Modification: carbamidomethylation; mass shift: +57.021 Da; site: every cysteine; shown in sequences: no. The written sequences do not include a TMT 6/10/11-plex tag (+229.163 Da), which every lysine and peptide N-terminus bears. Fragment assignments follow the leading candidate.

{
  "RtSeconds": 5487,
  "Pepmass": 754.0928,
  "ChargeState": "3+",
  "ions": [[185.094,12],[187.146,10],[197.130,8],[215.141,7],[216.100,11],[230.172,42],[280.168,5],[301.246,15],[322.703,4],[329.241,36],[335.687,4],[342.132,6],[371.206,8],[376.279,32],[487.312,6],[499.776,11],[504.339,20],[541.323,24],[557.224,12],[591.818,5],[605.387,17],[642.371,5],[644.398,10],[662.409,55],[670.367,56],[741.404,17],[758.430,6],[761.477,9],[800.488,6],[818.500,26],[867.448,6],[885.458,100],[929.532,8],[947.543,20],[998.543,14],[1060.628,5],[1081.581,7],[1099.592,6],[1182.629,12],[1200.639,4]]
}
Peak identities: no assignments
Top hit: unidentified

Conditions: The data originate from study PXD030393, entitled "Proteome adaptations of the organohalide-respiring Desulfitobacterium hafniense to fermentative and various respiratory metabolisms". Sample species: Desulfitobacterium hafniense DCB-2. Sample details: strain: DCB-2; material: cells; extract: OFF-Gel peptide fraction; fraction: 01. Proteins were subjected to digestion with trypsin. The spectra come from Orbitrap Fusion Lumos, and fragmentation was by HCD.